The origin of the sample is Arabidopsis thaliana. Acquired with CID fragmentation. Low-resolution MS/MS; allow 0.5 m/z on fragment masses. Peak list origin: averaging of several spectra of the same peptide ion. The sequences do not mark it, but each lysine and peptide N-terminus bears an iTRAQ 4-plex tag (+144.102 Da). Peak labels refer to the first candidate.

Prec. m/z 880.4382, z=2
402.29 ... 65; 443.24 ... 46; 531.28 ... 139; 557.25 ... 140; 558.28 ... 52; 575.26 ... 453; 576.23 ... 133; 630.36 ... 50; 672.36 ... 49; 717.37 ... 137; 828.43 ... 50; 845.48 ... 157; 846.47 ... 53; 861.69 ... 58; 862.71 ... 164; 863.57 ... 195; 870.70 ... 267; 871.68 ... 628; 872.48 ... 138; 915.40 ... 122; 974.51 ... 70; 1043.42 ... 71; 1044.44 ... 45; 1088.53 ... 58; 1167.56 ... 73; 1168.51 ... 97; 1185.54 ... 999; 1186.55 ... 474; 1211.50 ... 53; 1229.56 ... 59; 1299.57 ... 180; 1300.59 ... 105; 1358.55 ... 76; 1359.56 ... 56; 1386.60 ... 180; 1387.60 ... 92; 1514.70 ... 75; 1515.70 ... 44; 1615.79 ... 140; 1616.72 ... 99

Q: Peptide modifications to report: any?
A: None to report.

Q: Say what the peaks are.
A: y3 +LNR = 402.29, y4 +E = 531.28, y5 +V = 630.36, y6 +S = 717.37, y7 +Q = 845.48, y8 +E = 974.51, y9 +N = 1088.53, y10 +P = 1185.54, y11 +N = 1299.57, y12 +S = 1386.60, y13 +Q = 1514.70, b4 = 575.26, b5 +P = 672.36, b7 +NE = 915.40, b8 +Q = 1043.42, b10 +SV = 1229.56, b11 +E = 1358.55, y7-NH3 = 828.43, y10-H2O = 1167.56, y10-NH3 = 1168.51, b3-H2O = 443.24, b4-H2O = 557.25, b10-H2O = 1211.50, precursor-H2O(2+) = 871.68, b4 13C = 576.23, y7 13C = 846.47, b8 13C = 1044.44, y10 13C = 1186.55, y11 13C = 1300.59, b11 13C = 1359.56, y12 13C = 1387.60, y13 13C = 1515.70

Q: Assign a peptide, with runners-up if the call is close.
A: TQSNPNEQSVELNR
Confidence in the match: 0.99
Next best: nothing close

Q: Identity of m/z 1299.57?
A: The peak at m/z 1299.57 belongs to y11, i.e. the last 11 residues (NPNEQSVELNR), charge 1+.

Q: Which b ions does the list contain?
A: b4, b5, b7, b8, b10 and b11.

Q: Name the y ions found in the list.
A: y3, y4, y5, y6, y7, y8, y9, y10, y11, y12 and y13.

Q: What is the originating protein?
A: Photosystem II reaction center protein L (psbL, P60129), residues 2 to 15.